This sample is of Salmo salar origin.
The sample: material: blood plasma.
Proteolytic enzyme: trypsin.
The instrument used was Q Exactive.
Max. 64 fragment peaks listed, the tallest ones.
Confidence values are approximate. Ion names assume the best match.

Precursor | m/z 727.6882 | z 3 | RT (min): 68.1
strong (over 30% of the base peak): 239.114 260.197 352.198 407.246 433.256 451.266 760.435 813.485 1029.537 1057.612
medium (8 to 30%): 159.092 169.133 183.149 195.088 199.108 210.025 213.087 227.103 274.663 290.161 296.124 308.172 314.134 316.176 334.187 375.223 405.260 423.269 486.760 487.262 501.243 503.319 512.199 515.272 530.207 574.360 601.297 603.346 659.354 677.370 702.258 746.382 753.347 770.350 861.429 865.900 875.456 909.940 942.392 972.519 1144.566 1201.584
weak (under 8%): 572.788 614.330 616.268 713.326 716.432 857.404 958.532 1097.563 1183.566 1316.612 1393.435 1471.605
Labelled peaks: 159.09 [Imm-W], 199.11 [internal PE-CO], 213.09 [internal PD], 227.10 [internal PE], 239.11 [b2], 260.20 [y2], 274.66 [b5^2], 296.12 [internal PES-H2O], 314.13 [internal PES], 334.19 [b3-H2O], 352.20 [b3], 375.22 [y3], 423.27 [a4], 433.26 [b4-H2O], 451.27 [b4], 486.76 [y8^2], 501.24 [internal DWAK], 503.32 [y4], 515.27 [y9^2], 530.21 [internal PESTD], 572.79 [y10^2], 574.36 [y5], 601.30 [y11^2], 659.35 [b6-H2O], 713.33 [internal PDWAKD], 746.38 [b7-H2O], 760.44 [y6], 865.90 [y16^2], 875.46 [y7], 972.52 [y8], 1029.54 [y9], 1144.57 [y10], 1183.57 [y11-H2O], 1201.58 [y11], 1316.61 [y12]
ID: HTIVPESTDGN[+0.9840]GPDWAKDLK
Estimated probability: 99%
Other possibilities: none
Monoisotopic mass: 2180.0386 Da
Error: +1.9 ppm
Cleavages seen: 15 of 19
Observed mass: 2180.043 Da
Order not fixed by the main ion series: H1-T2, E6-T8, L19-K20